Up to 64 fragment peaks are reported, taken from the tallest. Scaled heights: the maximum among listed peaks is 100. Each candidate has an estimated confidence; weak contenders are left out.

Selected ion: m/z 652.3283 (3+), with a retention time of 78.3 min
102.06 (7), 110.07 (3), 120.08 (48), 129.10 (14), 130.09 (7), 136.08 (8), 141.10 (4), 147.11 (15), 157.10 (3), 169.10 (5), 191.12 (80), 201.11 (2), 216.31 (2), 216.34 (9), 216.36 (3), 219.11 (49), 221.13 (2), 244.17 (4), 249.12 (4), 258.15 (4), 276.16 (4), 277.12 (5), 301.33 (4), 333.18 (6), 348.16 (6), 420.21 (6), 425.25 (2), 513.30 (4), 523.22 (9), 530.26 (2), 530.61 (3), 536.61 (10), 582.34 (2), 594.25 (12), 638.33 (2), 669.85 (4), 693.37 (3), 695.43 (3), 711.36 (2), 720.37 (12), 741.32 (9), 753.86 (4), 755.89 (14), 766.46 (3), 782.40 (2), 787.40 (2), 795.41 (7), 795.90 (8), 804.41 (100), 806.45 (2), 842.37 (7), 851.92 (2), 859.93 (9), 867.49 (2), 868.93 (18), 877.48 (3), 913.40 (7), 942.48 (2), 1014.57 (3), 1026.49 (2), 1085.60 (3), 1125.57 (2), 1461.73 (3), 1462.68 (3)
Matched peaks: 147.11: y1 +K, 276.16: y2 +E, 333.18: y3 +G, 420.21: y4 +S, 523.22: y5 +C, 594.25: y6 +A, 741.32: y7 +F, 842.37: y8 +T, 913.40: y9 +A, 1026.49: y10 +I, 1125.57: y11 +V, 669.85: y13++ +GR, 720.37: y14++ +T, 755.89: y15++ +A, 804.41: y16++ +P, 536.61: y16+++, 868.93: y17++ +E, 942.48: y18++ +F, 219.11: b2 +AF, 348.16: b3 +E, 129.10: y1-H2O, 130.09: y1-NH3, 258.15: y2-H2O, 711.36: y14-H2O++, 795.41: y16-H2O++, 795.90: y16-NH3++, 859.93: y17-H2O++, 201.11: b2-H2O, 191.12: a2, 141.10: PA-CO internal, 169.10: PA internal, 221.13: TF-CO internal, 249.12: TF internal, 277.12: FE internal, 582.34: PATGRV internal, 102.06: imm. E, 120.08: imm. F
ID: AFEPATGRVIATFACSGEK (0.99)
Modifications: none | Chemical formula: C86H135N23O27S | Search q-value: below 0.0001 | Protein match: 4-trimethylaminobutyraldehyde dehydrogenase (Aldh9a1, Q9JLJ2) | Residues: 31-49 | Organism: Mus musculus | Order taken from the database: G7-R8

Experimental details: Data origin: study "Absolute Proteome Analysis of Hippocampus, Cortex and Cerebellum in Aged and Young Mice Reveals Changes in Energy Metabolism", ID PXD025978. The material is from Mus musculus. Label-free total protein approach proteomics comparing young (1 month) and aged (22 month) mouse brains. Hippocampus, frontal cortex and cerebellum from five animals per age group were analysed to assess age-related changes in energy metabolism and neurotransmission proteins. Sample conditions: strain: C57BL/10J; extract: SDS lysate, MED FASP LysC and trypsin digest. Peptides were generated by digestion with trypsin. The peptide ions were fragmented by HCD; the mass spectrometer was Q Exactive HF.